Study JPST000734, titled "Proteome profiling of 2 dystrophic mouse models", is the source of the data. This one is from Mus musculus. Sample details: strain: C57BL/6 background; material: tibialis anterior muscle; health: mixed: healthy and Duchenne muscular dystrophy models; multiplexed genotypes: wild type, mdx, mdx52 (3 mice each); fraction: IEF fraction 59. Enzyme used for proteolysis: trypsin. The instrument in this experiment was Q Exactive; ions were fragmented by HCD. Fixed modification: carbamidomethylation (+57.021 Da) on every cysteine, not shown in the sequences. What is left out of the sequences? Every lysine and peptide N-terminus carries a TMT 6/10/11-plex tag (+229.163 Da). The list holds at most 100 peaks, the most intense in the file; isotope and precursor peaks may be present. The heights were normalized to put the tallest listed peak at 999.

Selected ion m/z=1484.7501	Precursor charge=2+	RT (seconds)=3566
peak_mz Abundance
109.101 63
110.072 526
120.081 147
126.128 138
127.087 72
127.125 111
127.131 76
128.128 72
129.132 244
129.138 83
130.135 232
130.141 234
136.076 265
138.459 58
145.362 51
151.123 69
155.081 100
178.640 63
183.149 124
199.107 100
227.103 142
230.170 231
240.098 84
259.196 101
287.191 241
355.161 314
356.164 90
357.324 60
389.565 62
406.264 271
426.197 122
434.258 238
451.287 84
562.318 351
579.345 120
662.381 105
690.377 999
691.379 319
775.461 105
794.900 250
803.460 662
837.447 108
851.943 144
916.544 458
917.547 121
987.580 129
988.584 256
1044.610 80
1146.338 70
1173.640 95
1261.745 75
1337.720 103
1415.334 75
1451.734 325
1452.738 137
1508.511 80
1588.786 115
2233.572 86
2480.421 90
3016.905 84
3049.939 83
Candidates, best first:
#1 GFQQILAGEYDHLPEQAFYM[Oxidation]VGPI [75%]
#2 GFQQILAGEYDHLP[Oxidation]EQAFYMVGPI [5%]
#3 GFQQILAGEYDHLPEQAFYMVGP[Oxidation]I [5%]
Localization is not certain.
Protein's organism: Mus musculus | Observed mass: 2967.486 Da
Annotated peaks (first sequence):
  287.19 b1
  434.26 b2
  562.32 b3
  690.38 b4
  803.46 b5
  916.54 b6
  987.58 b7
  1044.61 b8
  1173.64 b9
  1451.73 b11
  1588.79 b12
  794.90 b12 2+
  259.20 a1
  406.26 a2
  662.38 a4
  775.46 a5
  1452.74 prec-CH4SO 2+
  127.09 int. GP-CO
  155.08 int. GP
  199.11 int. PE-CO
  227.10 int. PE
  355.16 int. PEQ
  426.20 int. PEQA
  110.07 immonium H
  120.08 immonium F
  136.08 immonium Y
  230.17 whole tag
  126.13 reporter ion
  127.13 reporter ion
  127.13 reporter ion
  128.13 reporter ion
  129.13 reporter ion
  129.14 reporter ion
  130.14 reporter ion
  130.14 reporter ion
  356.16 int. PEQ 13C
  691.38 b4 13C
  917.55 b6 13C